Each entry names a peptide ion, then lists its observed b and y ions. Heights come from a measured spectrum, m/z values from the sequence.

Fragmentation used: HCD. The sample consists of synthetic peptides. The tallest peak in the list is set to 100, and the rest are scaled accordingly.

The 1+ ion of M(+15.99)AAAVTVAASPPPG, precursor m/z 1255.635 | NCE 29
173.092,7 [y2] 219.080,3 [b2] 270.145,18 [y3] 290.117,4 [b3] 361.154,11 [b4] 367.198,100 [y4] 454.230,5 [y5] 460.222,14 [b5]
561.270,11 [b6] 660.339,10 [b7] 731.376,11 [b8] 802.413,8 [b9] 889.445,9 [b10] 986.498,2 [b11]

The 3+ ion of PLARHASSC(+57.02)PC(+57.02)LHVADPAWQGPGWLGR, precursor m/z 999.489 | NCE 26
175.119,2 [y1] 232.140,2 [y2] 345.224,3 [y3] 438.282,2 [b4] 490.740,2 [b9 2+] 612.817,4 [y11 2+] 619.282,10 [b11 2+] 646.378,3 [b6]
675.824,10 [b12 2+] 685.378,4 [y6] 742.399,10 [y7] 744.353,49 [b13 2+] 793.888,38 [b14 2+] 823.913,9 [y15 2+] 829.406,21 [b15 2+] 870.458,8 [y8]
886.920,100 [b16 2+] 935.446,3 [b17 2+] 970.965,7 [b18 2+] 980.473,7 [b9] 1008.997,2 [y18 2+] 1056.537,4 [y9] 1064.004,3 [b19 2+] 1127.574,2 [y10]
1128.033,8 [b20 2+] 1156.544,3 [b21 2+] 1224.627,62 [y11] 1237.557,2 [b11] 1339.654,9 [y12] 1350.641,9 [b12] 1410.691,24 [y13] 1411.674,16 [b26 2+]
1509.760,9 [y14] 1646.819,4 [y15]

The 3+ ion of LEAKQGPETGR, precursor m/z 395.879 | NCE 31
175.119,11 [y1] 232.140,8 [y2] 243.134,24 [b2] 280.145,10 [y5 2+] 333.188,33 [y3] 436.733,47 [y8 2+] 462.231,16 [y4] 472.251,52 [y9 2+]
536.773,23 [y10 2+] 559.283,29 [y5] 616.305,100 [y6] 744.363,83 [y7]

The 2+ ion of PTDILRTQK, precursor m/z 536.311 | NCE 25
147.113,55 [y1] 199.108,52 [b2] 275.171,6 [y2] 314.135,38 [b3] 376.219,9 [y3] 379.748,7 [y6 2+] 399.229,17 [b7 2+] 427.219,28 [b4]
437.261,25 [y7 2+] 463.259,31 [b8 2+] 487.785,49 [y8 2+] 532.320,31 [y4] 540.303,14 [b5] 645.404,53 [y5] 696.404,13 [b6] 758.488,40 [y6]
797.452,4 [b7] 873.515,100 [y7] 925.510,26 [b8] 974.563,66 [y8]

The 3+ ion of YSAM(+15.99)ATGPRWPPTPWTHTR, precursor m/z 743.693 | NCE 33
175.119,87 [y1] 251.103,26 [b2] 399.206,41 [y6 2+] 514.273,25 [y4] 546.783,38 [y9 2+] 700.353,45 [y5] 766.399,23 [y12 2+] 794.910,52 [y13 2+]
797.405,100 [y6] 845.434,58 [y14 2+] 880.953,54 [y15 2+] 989.989,28 [y17 2+] 995.506,62 [y8] 1092.558,22 [y9]

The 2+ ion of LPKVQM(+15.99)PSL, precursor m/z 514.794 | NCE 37
132.102,23 [y1] 211.144,22 [b2] 219.134,31 [y2] 283.687,4 [b5 2+] 316.187,100 [y3] 339.239,16 [b3] 357.204,9 [b6 2+] 438.307,24 [b4]
449.247,10 [b8 2+] 458.252,17 [y8 2+] 463.222,19 [y4] 566.366,27 [b5] 591.281,3 [y5] 713.401,44 [b6] 818.444,18 [y7] 897.486,6 [b8]
915.497,32 [y8]

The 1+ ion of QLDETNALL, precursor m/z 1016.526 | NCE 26
242.150,7 [b2] 357.177,16 [b3] 486.219,30 [b4] 587.267,26 [b5] 701.310,15 [b6] 772.347,100 [b7] 885.431,78 [b8]

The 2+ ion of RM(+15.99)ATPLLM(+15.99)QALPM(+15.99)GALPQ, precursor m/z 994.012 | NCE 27
147.076,6 [y1] 244.129,100 [y2] 304.144,1 [b2] 357.213,10 [y3] 375.181,1 [b3] 428.250,1 [y4] 476.229,9 [b4] 485.272,1 [y5]
537.775,2 [b9 2+] 573.294,9 [b10 2+] 629.836,4 [b11 2+] 678.362,1 [b12 2+] 686.365,3 [b6] 729.360,28 [y7] 751.880,1 [b13 2+] 780.391,3 [b14 2+]
799.449,5 [b7] 815.909,14 [b15 2+] 842.444,2 [y8] 872.451,8 [b16 2+] 913.481,1 [y9] 920.978,1 [b17 2+] 946.485,3 [b8] 1041.540,1 [y10]
1074.543,2 [b9] 1145.581,6 [b10] 1188.575,1 [y11] 1258.665,49 [b11] 1301.659,1 [y12] 1355.717,1 [b12] 1502.753,2 [b13] 1511.796,1 [y14]
1559.774,1 [b14] 1630.811,4 [b15] 1743.895,25 [b16]